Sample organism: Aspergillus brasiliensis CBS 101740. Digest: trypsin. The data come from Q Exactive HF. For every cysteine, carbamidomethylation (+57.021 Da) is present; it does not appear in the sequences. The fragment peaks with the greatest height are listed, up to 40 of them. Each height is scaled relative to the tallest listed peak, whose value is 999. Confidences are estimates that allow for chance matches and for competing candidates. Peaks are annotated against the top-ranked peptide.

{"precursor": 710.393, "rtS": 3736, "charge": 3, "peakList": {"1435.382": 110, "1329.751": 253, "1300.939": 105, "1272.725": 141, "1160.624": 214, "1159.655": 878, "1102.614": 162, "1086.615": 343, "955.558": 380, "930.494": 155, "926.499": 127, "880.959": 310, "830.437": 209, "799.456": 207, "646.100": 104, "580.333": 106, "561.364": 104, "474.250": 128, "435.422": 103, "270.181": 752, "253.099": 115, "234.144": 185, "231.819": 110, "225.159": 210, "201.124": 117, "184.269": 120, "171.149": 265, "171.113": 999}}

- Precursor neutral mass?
  Applying (m/z − 1.00728) × 3 yields 2128.157 Da.

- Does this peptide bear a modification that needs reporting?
  No reportable modification.

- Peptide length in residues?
  The peptide has 22 residues.

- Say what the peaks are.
  y2 +SK 234.144
y5 +TLL 561.364
y7 +TH 799.456
y9 +GV 955.558
y10 +F 1102.614
y11 +G 1159.655
y11^2 580.333
y12 +I 1272.725
y13 +G 1329.751
y17^2 830.437
y18^2 +T 880.959
y19^2 +V 930.494
b2 +VA 171.113
b3 +V 270.181
VT internal 201.124

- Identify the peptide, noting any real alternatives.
  VAVVTGGSEGIGFGVTHTLLSK
Probability correct: 0.99